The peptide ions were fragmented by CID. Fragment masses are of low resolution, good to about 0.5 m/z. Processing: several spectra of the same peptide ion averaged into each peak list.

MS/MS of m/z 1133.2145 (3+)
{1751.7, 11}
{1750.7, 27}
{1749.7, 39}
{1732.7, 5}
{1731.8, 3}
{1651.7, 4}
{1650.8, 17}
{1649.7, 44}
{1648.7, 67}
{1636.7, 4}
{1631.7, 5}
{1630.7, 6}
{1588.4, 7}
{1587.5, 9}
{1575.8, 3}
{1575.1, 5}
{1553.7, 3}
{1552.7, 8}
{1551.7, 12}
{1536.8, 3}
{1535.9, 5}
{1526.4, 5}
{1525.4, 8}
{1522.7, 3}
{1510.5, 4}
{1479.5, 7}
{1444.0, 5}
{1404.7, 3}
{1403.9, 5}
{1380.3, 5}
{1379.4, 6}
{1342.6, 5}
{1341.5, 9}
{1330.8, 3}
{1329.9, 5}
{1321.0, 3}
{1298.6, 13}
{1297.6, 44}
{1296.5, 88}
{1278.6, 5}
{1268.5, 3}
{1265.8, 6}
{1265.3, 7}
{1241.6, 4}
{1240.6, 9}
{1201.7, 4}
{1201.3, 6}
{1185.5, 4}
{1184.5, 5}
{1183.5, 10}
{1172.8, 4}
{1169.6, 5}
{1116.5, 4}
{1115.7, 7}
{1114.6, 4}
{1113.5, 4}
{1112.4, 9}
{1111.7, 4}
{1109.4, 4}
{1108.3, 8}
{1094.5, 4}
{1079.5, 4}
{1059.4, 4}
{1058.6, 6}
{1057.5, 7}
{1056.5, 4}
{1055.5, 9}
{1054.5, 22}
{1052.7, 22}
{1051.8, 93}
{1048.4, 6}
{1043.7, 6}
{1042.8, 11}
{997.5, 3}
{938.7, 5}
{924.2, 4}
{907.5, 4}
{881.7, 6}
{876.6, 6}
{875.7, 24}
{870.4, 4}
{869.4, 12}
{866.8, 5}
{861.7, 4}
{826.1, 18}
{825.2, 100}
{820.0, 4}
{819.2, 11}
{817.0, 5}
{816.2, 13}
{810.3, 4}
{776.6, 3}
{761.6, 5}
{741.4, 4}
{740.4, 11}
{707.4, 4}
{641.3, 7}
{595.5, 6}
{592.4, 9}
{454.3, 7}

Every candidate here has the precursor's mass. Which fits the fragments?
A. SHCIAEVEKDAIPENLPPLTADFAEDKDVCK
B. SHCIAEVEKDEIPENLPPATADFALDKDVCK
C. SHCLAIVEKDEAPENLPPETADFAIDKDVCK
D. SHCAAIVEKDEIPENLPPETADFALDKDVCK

Answer A: SHCIAEVEKDAIPENLPPLTADFAEDKDVCK.

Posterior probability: 99%
Fragment assignments:
  825.2 y15^2
  1051.8 y19^2
  1296.5 b12
  1648.7 y15
  1649.7 y15 M+1
  1297.6 b12 M+1
  1749.7 b16
  1750.7 b16 M+1
  875.7 b16^2
  1054.5 y9
  816.2 y15-H2O^2 or y15-NH3^2
  869.4 b8
  1551.7 y14
  1042.8 y19-H2O^2 or y19-NH3^2
  740.4 b7
  819.2 b15^2 or y7-NH3
  1183.5 b11
  1587.5 y29^2
  1055.5 y9 M+1
  1341.5 y12
  592.4 y5 or b11^2
  1240.6 y11
  1112.4 b10
  1552.7 y14 M+1
  1525.4 b28^2
  1265.3 y23^2
  641.3 b6
  1169.6 y10
  1535.9 y28^2
  1278.6 b12-H2O
  1184.5 b11 M+1
  1342.6 y12 M+1
  870.4 b8 M+1
  1241.6 y11 M+1
  1094.5 b10-H2O
  1079.5 b20^2
  707.4 y6
  1113.5 b10 M+1
  907.5 y8
  1636.7 b15
  741.4 b7 M+1
  997.5 b9
  1522.7 b14